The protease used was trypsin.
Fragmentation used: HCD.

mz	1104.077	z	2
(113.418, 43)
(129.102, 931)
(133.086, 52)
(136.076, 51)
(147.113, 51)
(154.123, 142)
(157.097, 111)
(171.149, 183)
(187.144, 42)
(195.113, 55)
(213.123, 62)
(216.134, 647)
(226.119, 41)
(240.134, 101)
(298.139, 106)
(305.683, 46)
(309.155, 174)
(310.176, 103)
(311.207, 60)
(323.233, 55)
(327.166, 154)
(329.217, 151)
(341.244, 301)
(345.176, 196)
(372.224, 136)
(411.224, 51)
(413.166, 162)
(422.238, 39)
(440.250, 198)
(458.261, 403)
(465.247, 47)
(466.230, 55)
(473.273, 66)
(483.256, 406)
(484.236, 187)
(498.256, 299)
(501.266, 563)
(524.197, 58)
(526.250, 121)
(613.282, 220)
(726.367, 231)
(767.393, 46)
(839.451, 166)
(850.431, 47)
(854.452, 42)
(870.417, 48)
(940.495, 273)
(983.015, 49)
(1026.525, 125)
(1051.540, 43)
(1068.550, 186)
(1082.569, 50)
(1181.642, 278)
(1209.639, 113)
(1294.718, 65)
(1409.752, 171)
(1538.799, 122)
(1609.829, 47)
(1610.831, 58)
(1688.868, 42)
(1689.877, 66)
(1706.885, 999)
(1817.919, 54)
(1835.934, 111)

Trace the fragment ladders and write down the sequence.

For precursor m/z 1104.077 and charge 2+: neutral mass 2206.139 Da.

Start at 19.018 (water plus a proton) and follow the y series from the C-terminus:
y1 147.113: +128.095 = K
y2 310.176: +163.063 = Y
y3 411.224: +101.048 = T
y4 498.256: +87.032 = S
y5 613.282: +115.026 = D
y6 726.367: +113.085 = L/I
y7 839.451: +113.084 = L/I
y8 940.495: +101.044 = T
y9 1068.550: +128.055 = Q
y10 1181.642: +113.092 = L/I
y11 1294.718: +113.076 = L/I
y12 1409.752: +115.034 = D
y13 1538.799: +129.047 = E
y14 1609.829: +71.030 = A
y15 1706.885: +97.056 = P
y16 1835.934: +129.049 = E
Going from the last y ion to the whole peptide (MH+): 371.21 = residues left unassigned

Start at 1.007 (a proton) and follow the b series from the N-terminus:
b? 157.097: +156.090 = perhaps R, or G + V (order unknown)
b? 372.224: +215.127 = perhaps K + S (order unknown)
b? 501.266: +129.042 = E

Result: [156.090][215.127]EPAEDLLQTLLDSTYK, incomplete where a mass is shown. Read L as L or I.

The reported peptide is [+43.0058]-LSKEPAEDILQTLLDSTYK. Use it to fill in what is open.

156.090 = [+43.0058]-L (calculated 156.090)
215.127 = SK (calculated 215.127)
The peptide's calculated mass is 2206.137 Da.

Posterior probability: 90%
Fragment assignments: 147.113 y1, 310.176 y2, 411.224 y3, 498.256 y4, 613.282 y5, 726.367 y6, 839.451 y7, 940.495 y8, 1068.550 y9, 1181.642 y10, 1294.718 y11, 1409.752 y12, 1538.799 y13, 1609.829 y14, 1706.885 y15, 1835.934 y16, 157.097 b1, 372.224 b3, 501.266 b4, 1051.540 y9-NH3, 1688.868 y15-H2O, 1817.919 y16-H2O, 226.119 b2-H2O, 483.256 b4-H2O, 484.236 b4-NH3, 129.102 a1, 216.134 a2, 473.273 a4, 298.139 int EPA, 327.166 int SKE-H2O, 345.176 int SKE, 413.166 int PAED, 526.250 int PAEDI, 136.076 immonium Y, 1610.831 y14 isotope, 1689.877 y15-H2O isotope